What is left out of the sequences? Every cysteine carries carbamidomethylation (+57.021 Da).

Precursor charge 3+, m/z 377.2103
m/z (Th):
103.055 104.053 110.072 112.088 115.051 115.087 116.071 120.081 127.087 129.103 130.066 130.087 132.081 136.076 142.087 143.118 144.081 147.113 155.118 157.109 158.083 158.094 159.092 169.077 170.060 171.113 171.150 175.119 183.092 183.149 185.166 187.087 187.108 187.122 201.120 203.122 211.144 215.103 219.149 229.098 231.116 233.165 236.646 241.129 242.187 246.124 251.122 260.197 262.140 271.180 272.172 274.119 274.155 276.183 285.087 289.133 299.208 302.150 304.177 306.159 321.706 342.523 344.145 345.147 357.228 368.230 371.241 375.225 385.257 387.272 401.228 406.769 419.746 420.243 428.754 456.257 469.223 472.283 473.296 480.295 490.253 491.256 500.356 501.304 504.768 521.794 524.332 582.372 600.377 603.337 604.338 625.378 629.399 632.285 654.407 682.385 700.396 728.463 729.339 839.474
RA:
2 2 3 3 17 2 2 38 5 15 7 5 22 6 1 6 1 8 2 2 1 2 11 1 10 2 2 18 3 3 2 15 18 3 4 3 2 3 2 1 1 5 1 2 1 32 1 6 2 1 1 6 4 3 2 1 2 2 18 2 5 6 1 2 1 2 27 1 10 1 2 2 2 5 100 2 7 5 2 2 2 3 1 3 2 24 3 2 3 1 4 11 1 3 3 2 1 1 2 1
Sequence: SWDVTRPLR, very high, 99%
Modified residues: none | Calculated mass: 1128.6040 Da | Precursor error: +4.5 ppm | Intensity explained: 48% | Protein match: Growth/differentiation factor 15 (GDF15, Q99988) | Measured neutral mass: 1128.609 Da
Assigned peaks:
| m/z | ion |
|---|---|
| 112.088 | imm(R-17) |
| 157.109 | y1-18 |
| 158.094 | y1-17 |
| 159.092 | imm(W) |
| 175.119 | y1 |
| 183.149 | int. PL-28 |
| 187.108 | int. DV-28 |
| 211.144 | int. PL |
| 215.103 | int. DV |
| 246.124 | a2 |
| 271.180 | y4^2 |
| 274.119 | b2 |
| 321.706 | y5^2 |
| 357.228 | int. VTR |
| 368.230 | y3-17 |
| 371.241 | y6^2 |
| 385.257 | y3 |
| 419.746 | y7-18^2 |
| 420.243 | y7-17^2 |
| 428.754 | y7^2 |
| 521.794 | y8^2 |
| 524.332 | y4-17 |
| 625.378 | y5-17 |
| 839.474 | y7-17 |
Probably co-isolated: RFPPYYMR/3 at m/z 377.19, with b2 304.177, y2 306.159, b3 401.228, y3 469.223, y4 632.285, y5 729.339

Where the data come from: Source organism: Homo sapiens. Experimental condition: material: cell line; strain: IGROV1CP. Protein digestion was performed with trypsin. The peptide ions were fragmented by HCD.